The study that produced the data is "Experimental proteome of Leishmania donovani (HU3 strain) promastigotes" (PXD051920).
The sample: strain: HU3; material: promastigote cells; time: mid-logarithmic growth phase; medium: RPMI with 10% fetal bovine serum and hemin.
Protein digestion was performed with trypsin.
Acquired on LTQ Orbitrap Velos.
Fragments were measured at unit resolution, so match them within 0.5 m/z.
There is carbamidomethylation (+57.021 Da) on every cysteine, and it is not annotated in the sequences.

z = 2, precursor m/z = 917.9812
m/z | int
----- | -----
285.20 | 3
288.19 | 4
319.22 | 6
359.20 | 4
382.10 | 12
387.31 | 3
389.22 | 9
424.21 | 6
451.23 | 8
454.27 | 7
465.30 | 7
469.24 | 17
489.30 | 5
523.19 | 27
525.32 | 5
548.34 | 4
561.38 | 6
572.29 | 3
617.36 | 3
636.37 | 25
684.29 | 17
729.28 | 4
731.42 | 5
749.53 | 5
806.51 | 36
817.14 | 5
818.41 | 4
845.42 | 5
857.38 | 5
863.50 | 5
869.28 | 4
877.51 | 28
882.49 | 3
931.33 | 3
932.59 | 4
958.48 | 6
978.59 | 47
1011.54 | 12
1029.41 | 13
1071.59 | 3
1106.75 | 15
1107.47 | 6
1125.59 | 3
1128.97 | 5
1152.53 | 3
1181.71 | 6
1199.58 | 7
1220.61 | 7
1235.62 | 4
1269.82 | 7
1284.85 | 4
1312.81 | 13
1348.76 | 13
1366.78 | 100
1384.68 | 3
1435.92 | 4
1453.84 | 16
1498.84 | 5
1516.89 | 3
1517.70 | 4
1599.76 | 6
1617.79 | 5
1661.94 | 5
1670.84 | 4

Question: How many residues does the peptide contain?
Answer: Residues: 17.

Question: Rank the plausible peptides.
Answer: AFYSPYQTAGLIGFTAK (0.99)

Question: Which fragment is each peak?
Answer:
| m/z | ion |
|---|---|
| 319.22 | y3 |
| 523.19 | y5 |
| 636.37 | y6 |
| 749.53 | y7 |
| 806.51 | y8 |
| 877.51 | y9 |
| 978.59 | y10 |
| 1106.75 | y11 |
| 1269.82 | y12 |
| 1366.78 | y13 |
| 684.29 | y13²⁺ |
| 1453.84 | y14 |
| 882.49 | y16²⁺ |
| 382.10 | b3 |
| 469.24 | b4 |
| 729.28 | b6 |
| 857.38 | b7 |
| 958.48 | b8 |
| 1029.41 | b9 |
| 1199.58 | b11 |
| 1312.81 | b12 |
| 1516.89 | b14 |
| 1617.79 | b15 |
| 731.42 | y7-H2O |
| 1348.76 | y13-H2O |
| 1435.92 | y14-H2O |
| 451.23 | b4-H2O |
| 548.34 | b5-H2O |
| 1011.54 | b9-H2O |
| 1181.71 | b11-H2O |
| 1498.84 | b14-H2O |
| 1670.84 | b16-H2O |

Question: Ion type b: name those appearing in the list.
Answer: b3, b4, b6, b7, b8, b9, b11, b12, b14 and b15.

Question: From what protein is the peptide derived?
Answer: Mitochondrial processing peptidase alpha subunit, putative (LDBPK_130760, A0A3Q8IBQ6), residues 395 to 411; number of other genes with the same peptide: 2.

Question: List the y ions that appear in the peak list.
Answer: y3, y5, y6, y7, y8, y9, y10, y11, y12, y13, y14 and y16.

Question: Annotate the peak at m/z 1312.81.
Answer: m/z 1312.81 corresponds to b12, i.e. the first 12 residues (AFYSPYQTAGLI), charge 1+.